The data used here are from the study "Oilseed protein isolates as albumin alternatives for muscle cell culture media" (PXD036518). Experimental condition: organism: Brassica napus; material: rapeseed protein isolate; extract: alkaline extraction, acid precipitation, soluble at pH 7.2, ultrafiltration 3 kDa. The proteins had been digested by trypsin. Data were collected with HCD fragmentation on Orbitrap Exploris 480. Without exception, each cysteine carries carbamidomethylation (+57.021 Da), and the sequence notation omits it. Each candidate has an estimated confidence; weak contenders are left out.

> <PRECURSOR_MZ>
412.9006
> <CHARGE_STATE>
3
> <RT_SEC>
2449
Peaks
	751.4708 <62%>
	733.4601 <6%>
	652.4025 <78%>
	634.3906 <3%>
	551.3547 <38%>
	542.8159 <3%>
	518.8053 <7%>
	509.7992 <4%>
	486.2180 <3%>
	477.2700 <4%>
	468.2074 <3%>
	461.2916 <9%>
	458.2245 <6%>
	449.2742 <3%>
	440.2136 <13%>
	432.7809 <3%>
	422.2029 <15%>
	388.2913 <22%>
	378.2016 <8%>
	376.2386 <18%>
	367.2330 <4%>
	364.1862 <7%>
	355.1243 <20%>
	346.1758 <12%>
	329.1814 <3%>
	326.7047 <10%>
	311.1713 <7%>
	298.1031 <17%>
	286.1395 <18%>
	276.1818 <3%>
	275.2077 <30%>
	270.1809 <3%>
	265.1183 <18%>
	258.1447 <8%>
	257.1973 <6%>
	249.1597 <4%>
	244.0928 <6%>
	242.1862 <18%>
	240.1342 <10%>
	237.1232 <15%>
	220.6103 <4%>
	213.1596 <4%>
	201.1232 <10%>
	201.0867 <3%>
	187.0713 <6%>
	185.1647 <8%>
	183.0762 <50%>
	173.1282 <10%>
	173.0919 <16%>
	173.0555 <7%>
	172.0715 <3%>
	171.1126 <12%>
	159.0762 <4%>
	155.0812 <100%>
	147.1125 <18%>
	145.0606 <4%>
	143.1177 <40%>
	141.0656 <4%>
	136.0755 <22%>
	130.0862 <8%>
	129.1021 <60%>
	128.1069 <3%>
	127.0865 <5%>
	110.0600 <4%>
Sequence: EADGIVTYLKK
Confidence in the match: firm, 99%
Not ruled out: none
Calculated monoisotopic mass: 1235.6762 Da
Mass error: +3.1 ppm
Bond coverage: 9 of 10
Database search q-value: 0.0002
Residues whose order the peaks leave open: E1-A2
Fragment matches:
- y1-H2O, 129.1021
- y1-NH3, 130.0862
- immonium Y, 136.0755
- internal GI-CO, 143.1177
- internal DG-CO, 145.0606
- y1, 147.1125
- internal AD-CO, 159.0762
- internal GI, 171.1126
- internal DG, 173.0555
- a2, 173.0919
- internal VT-CO, 173.1282
- b2-H2O, 183.0762
- internal IV-CO, 185.1647
- internal AD, 187.0713
- b2, 201.0867
- internal VT, 201.1232
- internal IV, 213.1596
- internal TY-CO, 237.1232
- internal LK, 242.1862
- internal ADG, 244.0928
- y2-H2O, 257.1973
- internal TY, 265.1183
- internal GIV, 270.1809
- y2, 275.2077
- y4++, 276.1818
- internal DGI, 286.1395
- b3-H2O, 298.1031
- y5++, 326.7047
- internal VTY-H2O, 346.1758
- b4-H2O, 355.1243
- internal VTY, 364.1862
- y6-H2O++, 367.2330
- y6++, 376.2386
- internal TYL, 378.2016
- y3, 388.2913
- y7++, 432.7809
- a5, 458.2245
- y8++, 461.2916
- b5-H2O, 468.2074
- internal IVTY, 477.2700
- b5, 486.2180
- y9-H2O++, 509.7992
- y9++, 518.8053
- y4, 551.3547
- y5-H2O, 634.3906
- y5, 652.4025
- y6-H2O, 733.4601
- y6, 751.4708